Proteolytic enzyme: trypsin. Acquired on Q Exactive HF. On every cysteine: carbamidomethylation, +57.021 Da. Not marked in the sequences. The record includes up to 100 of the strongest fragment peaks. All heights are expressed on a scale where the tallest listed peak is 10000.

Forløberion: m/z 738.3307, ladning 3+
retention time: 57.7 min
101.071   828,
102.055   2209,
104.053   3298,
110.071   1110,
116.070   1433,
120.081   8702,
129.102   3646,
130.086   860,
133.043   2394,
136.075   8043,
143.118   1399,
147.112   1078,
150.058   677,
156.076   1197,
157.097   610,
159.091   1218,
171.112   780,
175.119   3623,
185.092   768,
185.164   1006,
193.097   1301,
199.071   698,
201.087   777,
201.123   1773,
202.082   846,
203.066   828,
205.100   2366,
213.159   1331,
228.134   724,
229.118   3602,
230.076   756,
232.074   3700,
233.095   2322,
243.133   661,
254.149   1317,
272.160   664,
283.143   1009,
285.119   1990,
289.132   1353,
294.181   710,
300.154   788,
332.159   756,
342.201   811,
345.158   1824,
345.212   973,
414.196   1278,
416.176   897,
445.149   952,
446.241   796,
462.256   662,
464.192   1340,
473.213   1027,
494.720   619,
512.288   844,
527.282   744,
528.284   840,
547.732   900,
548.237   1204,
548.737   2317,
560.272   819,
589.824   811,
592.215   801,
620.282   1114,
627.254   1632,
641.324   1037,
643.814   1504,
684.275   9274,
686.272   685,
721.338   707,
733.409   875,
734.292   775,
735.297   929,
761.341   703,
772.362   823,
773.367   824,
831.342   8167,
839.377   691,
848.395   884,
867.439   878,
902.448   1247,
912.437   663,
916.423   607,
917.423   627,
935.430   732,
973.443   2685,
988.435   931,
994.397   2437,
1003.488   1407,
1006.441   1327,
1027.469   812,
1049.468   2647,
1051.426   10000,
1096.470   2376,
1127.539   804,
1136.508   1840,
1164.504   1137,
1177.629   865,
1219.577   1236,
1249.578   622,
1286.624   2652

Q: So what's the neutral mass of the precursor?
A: With 1.00728 as the proton mass, (m/z − 1.00728) × 3 = 2211.970 Da.

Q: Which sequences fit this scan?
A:
1. KCPSFLDSNLGYFGYCER, 0.99

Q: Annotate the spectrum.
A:
  102.055 E immonium
  120.081 F immonium
  133.043 C(cam) immonium
  136.075 Y immonium
  175.119 y1+
  289.132 b2+
  332.159 internal PSF
  416.176 y6++
  464.192 y3+
  473.213 b4+
  560.272 internal PSFLD
  620.282 b5+
  627.254 y4+
  684.275 y5+
  831.342 y6+
  848.395 b7+
  917.423 b8-H2O+
  935.430 b8+
  994.397 y7+
  1049.468 b9+
  1051.426 y8+
  1164.504 y9+
  1219.577 b11+
Probably co-isolated: ACIIGLDGGAPWTSAGHANAFK, charge 3, m/z 738.70; its peaks: y1+ 147.112, b2+ 232.074, y2+ 294.181, b3+ 345.158, y9+ 902.448, y10+ 1003.488, y12+ 1286.624